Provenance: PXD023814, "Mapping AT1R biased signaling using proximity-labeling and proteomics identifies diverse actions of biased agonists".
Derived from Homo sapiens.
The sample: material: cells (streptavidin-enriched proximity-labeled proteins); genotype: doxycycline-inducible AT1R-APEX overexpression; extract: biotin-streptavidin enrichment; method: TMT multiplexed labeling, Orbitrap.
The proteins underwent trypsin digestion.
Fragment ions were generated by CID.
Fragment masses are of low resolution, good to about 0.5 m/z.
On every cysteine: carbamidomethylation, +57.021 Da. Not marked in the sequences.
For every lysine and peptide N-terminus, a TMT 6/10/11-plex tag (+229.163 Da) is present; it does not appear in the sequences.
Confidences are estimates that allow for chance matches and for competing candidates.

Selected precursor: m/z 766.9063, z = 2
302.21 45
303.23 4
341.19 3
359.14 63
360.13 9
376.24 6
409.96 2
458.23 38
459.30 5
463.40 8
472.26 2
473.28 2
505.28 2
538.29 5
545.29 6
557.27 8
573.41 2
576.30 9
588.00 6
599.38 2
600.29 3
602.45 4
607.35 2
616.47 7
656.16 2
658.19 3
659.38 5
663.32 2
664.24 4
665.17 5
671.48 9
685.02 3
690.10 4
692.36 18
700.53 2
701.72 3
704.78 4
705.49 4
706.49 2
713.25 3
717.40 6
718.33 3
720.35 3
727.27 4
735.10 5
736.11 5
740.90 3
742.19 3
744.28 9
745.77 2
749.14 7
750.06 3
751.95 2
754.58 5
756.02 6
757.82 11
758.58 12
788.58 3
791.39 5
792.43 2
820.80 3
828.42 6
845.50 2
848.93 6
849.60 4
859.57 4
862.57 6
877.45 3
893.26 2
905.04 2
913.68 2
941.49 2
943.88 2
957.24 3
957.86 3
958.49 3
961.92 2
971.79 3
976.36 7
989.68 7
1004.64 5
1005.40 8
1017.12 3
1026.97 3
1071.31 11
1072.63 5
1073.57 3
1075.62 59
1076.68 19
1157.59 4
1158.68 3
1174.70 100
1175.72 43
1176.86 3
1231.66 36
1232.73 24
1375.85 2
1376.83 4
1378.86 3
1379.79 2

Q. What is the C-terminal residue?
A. W = tryptophan.

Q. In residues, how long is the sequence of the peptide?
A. The peptide has 12 residues.

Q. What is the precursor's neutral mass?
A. M = (m/z − 1.00728) × 2 = 1531.798 Da.

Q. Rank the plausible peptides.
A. QFASQANVVGPW
Confidence in the match: near certain

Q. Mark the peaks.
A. 1174.70 -> b9, 359.14 -> y3, 1075.62 -> b8, 302.21 -> y2, 458.23 -> y4, 1231.66 -> b10, 1232.73 -> b10 13C, 1076.68 -> b8 13C, 757.82 -> precursor-H2O^2, 360.13 -> y3 13C, 671.48 -> y6, 576.30 -> b3, 557.27 -> y5, 976.36 -> b7, 862.57 -> b6, 459.30 -> y4 13C, 791.39 -> b5, 341.19 -> y3-H2O, 958.49 -> b7-H2O, 845.50 -> b6-NH3, 792.43 -> b5 13C, 663.32 -> b4, 505.28 -> b2

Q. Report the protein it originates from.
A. Alpha-actinin-4 (ACTN4, O43707), residues 653 to 664.

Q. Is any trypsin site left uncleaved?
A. No.

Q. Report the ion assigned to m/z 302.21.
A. m/z 302.21: y2, the last 2 residues (PW), charge 1+.